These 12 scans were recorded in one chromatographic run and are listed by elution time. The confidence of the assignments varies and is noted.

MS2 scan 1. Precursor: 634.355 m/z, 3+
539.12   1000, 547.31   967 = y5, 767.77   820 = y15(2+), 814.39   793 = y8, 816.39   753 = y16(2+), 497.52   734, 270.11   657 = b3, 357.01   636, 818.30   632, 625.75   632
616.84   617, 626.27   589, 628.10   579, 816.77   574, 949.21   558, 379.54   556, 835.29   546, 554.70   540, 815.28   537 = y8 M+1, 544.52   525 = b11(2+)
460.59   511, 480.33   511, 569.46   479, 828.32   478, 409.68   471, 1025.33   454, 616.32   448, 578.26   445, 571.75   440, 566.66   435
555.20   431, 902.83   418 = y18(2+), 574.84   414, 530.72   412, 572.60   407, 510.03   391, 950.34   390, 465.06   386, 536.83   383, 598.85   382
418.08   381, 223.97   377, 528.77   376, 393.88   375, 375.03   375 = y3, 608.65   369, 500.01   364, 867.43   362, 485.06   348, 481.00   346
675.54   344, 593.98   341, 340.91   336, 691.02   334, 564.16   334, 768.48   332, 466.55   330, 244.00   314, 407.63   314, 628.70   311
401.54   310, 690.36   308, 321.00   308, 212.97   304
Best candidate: PATPPVVEPAKPAVATEAR, secure
Elemental formula: C85H141N23O26 | Calculated monoisotopic mass: 1900.0418 Da | From protein: Ribonuclease E (cafA2, Q0K8K8) | Position in protein: 585-603 | Organism: Cupriavidus necator

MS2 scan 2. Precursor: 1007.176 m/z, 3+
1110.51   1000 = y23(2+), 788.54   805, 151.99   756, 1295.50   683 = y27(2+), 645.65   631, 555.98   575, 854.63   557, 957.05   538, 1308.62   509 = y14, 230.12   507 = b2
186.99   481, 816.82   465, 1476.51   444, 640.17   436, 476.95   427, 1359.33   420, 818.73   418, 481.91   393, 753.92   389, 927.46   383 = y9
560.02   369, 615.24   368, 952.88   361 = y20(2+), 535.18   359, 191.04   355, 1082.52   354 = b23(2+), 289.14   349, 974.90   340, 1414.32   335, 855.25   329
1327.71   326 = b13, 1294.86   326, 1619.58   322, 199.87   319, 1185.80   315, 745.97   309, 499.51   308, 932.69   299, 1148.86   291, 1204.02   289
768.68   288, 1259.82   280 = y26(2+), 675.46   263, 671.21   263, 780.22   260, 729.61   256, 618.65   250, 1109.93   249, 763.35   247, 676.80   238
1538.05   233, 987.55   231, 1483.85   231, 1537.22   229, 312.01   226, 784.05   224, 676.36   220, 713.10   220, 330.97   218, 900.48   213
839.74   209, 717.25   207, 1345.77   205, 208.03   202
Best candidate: NDAEALDAGEEIVSAPKPAAAAAAADKPAQR at M+1, secure
Elemental formula: C127H208N38O47 | Calculated monoisotopic mass: 3017.5054 Da

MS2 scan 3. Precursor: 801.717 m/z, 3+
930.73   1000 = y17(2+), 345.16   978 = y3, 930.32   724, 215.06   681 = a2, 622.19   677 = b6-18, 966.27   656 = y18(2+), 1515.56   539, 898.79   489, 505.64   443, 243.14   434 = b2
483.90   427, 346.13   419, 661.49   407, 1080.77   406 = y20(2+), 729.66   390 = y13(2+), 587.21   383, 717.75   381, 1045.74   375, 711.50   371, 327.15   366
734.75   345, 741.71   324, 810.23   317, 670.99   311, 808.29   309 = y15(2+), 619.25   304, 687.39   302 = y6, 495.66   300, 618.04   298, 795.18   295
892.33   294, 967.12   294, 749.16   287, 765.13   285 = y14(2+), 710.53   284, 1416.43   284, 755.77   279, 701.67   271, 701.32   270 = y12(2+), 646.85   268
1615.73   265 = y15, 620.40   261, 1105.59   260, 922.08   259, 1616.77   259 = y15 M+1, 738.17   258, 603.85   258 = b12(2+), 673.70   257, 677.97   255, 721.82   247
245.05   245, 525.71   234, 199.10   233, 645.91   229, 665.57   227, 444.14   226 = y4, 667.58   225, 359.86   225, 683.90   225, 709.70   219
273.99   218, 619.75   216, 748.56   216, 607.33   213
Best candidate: LEDNAPM[Oxidation]SAGGFAQFYDKVPTK at M+1, probable
Elemental formula: C107H160N26O35S | Calculated monoisotopic mass: 2401.1260 Da | From protein: 2,3,4,5-tetrahydropyridine-2,6-dicarboxylate N-succinyltransferase (dapD, Q0KA05) | Position in protein: 70-91 | Organism: Cupriavidus necator

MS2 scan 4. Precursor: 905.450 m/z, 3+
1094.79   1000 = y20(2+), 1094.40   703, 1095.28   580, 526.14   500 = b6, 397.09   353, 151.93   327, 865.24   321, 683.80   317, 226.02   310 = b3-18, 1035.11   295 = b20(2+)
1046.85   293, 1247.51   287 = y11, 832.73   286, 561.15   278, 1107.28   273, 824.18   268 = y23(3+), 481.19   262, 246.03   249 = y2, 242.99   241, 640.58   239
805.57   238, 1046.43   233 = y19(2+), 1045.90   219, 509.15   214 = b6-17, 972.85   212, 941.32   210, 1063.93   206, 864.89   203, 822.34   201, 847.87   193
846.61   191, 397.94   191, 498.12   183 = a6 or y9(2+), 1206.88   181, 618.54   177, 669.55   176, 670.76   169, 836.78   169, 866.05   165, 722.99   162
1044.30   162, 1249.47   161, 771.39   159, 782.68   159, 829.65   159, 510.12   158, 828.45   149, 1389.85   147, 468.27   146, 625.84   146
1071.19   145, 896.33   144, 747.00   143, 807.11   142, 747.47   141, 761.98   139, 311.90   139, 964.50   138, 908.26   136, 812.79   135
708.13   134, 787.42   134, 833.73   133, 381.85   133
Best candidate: EGGGPQPPGYVSNLLHDHVNVGDQVK at M+1, uncertain

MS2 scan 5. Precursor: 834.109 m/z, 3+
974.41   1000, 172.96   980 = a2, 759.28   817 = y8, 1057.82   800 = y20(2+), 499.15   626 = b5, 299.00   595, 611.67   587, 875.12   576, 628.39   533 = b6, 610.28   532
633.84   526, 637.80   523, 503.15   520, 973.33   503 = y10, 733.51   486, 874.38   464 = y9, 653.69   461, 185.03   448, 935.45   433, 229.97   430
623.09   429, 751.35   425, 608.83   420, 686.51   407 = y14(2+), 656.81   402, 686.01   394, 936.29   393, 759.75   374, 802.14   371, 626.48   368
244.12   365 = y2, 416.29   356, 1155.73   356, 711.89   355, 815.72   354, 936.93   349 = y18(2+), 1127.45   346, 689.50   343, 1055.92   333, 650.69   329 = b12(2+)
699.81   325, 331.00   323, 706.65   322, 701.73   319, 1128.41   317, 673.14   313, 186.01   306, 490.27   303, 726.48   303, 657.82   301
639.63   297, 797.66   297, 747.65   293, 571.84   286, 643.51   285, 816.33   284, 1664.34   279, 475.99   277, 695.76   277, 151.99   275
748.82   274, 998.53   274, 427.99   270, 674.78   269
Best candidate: TVNALEPFQKGDILVDGTSVGNPK at M+1, probable
Elemental formula: C110H179N29O37 | Calculated monoisotopic mass: 2498.3017 Da | From protein: ABC-type transporter, ATPase component: PAAT family (H16_A0475, Q0KEE6) | Position in protein: 46-69 | Organism: Cupriavidus necator

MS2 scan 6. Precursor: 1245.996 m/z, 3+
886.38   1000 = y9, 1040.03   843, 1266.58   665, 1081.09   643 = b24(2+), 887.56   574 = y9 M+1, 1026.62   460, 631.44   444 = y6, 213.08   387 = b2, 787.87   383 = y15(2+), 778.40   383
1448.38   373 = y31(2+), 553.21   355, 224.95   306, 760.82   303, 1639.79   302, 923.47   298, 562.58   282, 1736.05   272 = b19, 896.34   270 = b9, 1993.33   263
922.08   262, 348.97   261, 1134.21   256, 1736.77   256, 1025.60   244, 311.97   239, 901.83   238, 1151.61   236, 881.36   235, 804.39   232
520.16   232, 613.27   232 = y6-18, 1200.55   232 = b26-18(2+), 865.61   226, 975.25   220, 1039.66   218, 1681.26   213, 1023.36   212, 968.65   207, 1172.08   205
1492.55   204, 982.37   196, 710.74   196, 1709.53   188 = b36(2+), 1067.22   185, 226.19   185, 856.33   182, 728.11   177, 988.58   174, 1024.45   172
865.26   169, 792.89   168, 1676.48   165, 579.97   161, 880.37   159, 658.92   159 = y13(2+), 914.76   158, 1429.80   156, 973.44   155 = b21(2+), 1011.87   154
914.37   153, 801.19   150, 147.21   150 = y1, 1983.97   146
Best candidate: LVLDANRGGGAGALANSVVPIGGTEQTLDTPSAVQSGIK at M+2, favoured

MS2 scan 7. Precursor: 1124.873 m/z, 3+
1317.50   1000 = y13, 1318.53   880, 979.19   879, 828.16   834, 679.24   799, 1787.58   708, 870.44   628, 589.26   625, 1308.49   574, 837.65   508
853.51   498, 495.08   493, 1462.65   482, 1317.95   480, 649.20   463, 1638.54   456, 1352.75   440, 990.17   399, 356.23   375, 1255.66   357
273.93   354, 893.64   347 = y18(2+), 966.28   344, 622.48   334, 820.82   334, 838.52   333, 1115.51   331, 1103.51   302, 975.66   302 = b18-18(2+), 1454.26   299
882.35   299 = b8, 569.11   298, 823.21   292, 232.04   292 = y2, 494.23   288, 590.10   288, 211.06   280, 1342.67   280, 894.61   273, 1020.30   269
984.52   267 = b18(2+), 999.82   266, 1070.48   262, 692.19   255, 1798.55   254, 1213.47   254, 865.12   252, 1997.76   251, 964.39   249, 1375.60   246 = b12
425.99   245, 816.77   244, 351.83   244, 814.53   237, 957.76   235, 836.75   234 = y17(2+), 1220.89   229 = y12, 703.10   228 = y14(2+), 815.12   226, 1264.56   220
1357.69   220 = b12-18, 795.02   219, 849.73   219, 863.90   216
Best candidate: FVDNYGSVTQTYPLNPNGSPDGITSVTTVDGR at M+1, favoured

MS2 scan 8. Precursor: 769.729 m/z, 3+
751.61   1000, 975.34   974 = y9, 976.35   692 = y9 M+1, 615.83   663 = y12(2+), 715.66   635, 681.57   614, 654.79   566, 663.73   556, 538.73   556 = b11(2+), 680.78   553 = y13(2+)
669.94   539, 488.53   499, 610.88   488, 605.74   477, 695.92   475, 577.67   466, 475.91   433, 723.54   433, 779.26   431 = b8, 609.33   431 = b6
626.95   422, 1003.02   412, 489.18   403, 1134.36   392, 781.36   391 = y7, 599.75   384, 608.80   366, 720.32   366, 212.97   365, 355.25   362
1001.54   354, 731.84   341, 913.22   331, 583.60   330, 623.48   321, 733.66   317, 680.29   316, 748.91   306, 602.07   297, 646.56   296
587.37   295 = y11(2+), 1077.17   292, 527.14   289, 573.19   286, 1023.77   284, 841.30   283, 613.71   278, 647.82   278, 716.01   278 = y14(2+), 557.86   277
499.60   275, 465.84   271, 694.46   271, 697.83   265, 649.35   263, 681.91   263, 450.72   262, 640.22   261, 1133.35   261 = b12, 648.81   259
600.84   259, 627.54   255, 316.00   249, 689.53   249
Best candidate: VAFAGYAVPAEGVVPPGVDYAEK at M+1, favoured

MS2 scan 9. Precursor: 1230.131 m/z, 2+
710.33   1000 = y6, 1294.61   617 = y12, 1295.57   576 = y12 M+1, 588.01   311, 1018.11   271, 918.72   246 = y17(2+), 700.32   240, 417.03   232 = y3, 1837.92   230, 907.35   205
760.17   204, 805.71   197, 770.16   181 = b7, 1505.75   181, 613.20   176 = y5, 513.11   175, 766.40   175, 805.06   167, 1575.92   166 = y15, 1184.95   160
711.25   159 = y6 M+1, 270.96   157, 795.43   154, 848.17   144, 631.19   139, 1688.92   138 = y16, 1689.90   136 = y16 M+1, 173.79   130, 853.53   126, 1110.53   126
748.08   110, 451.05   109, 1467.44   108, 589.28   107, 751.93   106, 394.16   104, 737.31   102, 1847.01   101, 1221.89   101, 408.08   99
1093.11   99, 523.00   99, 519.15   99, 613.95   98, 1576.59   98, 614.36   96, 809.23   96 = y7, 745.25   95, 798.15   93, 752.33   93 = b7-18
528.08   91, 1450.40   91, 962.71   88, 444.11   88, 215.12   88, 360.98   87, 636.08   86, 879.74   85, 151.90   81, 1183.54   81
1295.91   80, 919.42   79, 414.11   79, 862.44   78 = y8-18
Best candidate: STESAM[Oxidation]FLAPIPTTDAVPPVIER at M+1, favoured

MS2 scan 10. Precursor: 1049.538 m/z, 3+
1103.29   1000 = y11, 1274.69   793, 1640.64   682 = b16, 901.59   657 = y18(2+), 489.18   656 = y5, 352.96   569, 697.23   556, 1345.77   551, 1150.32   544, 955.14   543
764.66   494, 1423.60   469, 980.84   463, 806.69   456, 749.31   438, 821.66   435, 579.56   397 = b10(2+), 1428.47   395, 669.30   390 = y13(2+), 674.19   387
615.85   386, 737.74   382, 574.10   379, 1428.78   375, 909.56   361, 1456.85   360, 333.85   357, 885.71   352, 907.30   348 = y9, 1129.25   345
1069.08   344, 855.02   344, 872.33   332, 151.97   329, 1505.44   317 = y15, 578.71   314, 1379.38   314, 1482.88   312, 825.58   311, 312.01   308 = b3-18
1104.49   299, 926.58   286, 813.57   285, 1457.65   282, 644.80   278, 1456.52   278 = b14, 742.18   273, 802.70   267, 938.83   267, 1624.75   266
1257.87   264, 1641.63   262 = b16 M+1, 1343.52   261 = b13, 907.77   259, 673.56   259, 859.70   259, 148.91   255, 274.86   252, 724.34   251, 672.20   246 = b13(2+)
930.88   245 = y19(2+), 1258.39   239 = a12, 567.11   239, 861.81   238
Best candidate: VTERPEVISFAGGLPSPASFPVAAM[Oxidation]EAATAR at M+1, favoured

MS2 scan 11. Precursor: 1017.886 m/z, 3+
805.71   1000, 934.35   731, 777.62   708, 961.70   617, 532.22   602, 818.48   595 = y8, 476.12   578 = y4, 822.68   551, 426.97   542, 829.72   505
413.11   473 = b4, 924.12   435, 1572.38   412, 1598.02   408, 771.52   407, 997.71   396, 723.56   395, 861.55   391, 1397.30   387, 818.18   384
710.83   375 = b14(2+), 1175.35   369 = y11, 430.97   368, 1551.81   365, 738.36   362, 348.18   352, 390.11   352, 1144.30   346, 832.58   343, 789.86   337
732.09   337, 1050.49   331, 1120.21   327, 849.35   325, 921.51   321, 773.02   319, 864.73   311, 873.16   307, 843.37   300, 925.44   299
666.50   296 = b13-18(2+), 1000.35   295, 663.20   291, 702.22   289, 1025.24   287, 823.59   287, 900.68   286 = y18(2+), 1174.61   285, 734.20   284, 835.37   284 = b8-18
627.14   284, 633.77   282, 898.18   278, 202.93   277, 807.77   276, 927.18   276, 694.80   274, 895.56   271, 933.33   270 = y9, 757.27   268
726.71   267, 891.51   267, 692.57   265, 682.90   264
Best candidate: VAELIAKQNPADVAALSALEIDGVSVEATR at M+1, favoured

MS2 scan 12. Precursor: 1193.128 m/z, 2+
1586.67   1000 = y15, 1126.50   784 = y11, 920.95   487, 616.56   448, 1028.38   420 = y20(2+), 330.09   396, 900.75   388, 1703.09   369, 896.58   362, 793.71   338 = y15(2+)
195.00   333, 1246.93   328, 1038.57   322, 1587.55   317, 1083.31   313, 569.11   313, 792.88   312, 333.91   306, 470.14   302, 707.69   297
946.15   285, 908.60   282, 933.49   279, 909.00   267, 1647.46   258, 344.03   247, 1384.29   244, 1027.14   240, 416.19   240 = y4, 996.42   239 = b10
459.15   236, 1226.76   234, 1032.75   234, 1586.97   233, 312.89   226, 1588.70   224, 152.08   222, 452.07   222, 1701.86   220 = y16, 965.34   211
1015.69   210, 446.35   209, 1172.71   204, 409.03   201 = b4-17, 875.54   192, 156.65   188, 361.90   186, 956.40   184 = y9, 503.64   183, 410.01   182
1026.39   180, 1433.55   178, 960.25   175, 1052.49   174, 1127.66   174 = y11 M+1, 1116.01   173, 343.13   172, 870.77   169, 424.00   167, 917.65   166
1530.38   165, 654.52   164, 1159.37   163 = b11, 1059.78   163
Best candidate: TLNPDAADPTYVVALNLLSGSPR at M+1, secure
Elemental formula: C105H170N28O35 | Calculated monoisotopic mass: 2383.2383 Da | From protein: Protein translocase subunit SecD (secD, Q0K731) | Position in protein: 98-120 | Organism: Cupriavidus necator

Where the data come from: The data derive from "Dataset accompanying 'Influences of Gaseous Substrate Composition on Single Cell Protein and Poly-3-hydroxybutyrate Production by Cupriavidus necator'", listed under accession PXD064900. The sample originates from Cupriavidus necator H16. Cupriavidus necator was grown in bioreactors on different H2:CO2 gas ratios (1:1, 3:1, 8:1) to study single cell protein and PHB production. Cell pellets were sampled on days 0, 1 and 7 for label-free proteomics to compare protein expression across gas ratios and time. Digestion enzyme: trypsin. Instrument used: Orbitrap Fusion Lumos. The fragment scans are low resolution (about ±0.5 m/z).